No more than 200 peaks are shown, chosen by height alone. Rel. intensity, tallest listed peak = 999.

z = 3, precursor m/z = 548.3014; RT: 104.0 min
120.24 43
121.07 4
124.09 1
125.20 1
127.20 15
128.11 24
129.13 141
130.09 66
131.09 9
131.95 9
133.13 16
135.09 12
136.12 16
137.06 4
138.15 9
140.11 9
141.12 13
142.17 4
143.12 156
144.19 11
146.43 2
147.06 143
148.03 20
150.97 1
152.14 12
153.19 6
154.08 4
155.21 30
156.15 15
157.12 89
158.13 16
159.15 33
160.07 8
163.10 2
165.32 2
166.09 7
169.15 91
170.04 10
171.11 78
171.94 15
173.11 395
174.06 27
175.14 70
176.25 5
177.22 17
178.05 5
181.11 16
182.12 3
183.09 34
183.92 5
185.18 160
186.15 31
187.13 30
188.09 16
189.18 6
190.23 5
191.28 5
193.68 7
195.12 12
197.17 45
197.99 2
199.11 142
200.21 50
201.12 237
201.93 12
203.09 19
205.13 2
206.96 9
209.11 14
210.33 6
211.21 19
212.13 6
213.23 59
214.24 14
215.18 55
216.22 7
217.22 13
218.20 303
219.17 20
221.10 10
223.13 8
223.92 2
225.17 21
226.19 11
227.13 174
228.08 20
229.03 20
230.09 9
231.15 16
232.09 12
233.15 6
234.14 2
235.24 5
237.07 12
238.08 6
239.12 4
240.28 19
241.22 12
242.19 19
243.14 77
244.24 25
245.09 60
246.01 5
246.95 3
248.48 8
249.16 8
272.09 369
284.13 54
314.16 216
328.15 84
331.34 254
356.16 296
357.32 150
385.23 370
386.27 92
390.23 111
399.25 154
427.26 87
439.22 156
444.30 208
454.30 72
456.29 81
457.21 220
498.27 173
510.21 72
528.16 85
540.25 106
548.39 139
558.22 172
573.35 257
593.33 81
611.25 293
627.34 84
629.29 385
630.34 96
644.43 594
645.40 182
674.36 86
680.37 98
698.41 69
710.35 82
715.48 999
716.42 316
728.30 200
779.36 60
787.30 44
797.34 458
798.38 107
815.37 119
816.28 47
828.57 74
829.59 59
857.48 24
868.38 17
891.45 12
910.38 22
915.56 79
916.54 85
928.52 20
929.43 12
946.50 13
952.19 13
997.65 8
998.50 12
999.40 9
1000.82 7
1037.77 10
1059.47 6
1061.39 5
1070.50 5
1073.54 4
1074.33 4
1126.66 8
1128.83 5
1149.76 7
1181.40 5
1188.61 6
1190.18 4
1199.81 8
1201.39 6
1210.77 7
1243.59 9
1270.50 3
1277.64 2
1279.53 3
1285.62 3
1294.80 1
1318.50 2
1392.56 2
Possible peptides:
  TPEETAVSIAAEIIAK: 99%
PTMs: none; Backbone bonds with an ion: 14 of 15; Neutral mass: 1641.882 Da
Interpreted peaks: 147.06 [y1]; 218.20 [y2]; 331.34 [y3]; 444.30 [y4]; 573.35 [y5]; 644.43 [y6]; 715.48 [y7]; 828.57 [y8]; 915.56 [y9]; 199.11 [b2]; 328.15 [b3]; 457.21 [b4]; 558.22 [b5]; 629.29 [b6]; 728.30 [b7]; 815.37 [b8]; 129.13 [y1-18]; 201.12 [y2-17]; 427.26 [y4-17]; 627.34 [y6-17]; 698.41 [y7-17]; 439.22 [b4-18]; 540.25 [b5-18]; 611.25 [b6-18]; 710.35 [b7-18]; 797.34 [b8-18]; 399.25 [b8-18(2+)]; 910.38 [b9-18]; 171.11 [a2]; 630.34 [b6 13C]; 645.40 [y6 13C]; 716.42 [y7 13C]; 798.38 [b8-18 13C]; 816.28 [b8 13C]

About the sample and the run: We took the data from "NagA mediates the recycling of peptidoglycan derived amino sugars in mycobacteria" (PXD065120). Sample species: Mycolicibacterium smegmatis. Sample conditions: material: whole cells; medium: Middlebrook 7H9; time: mid-exponential phase (OD600 0.8); genotype: wild type. The protein sample was treated with trypsin for digestion. The measurements were made on Orbitrap Fusion. Low-resolution MS/MS; allow 0.5 m/z on fragment masses.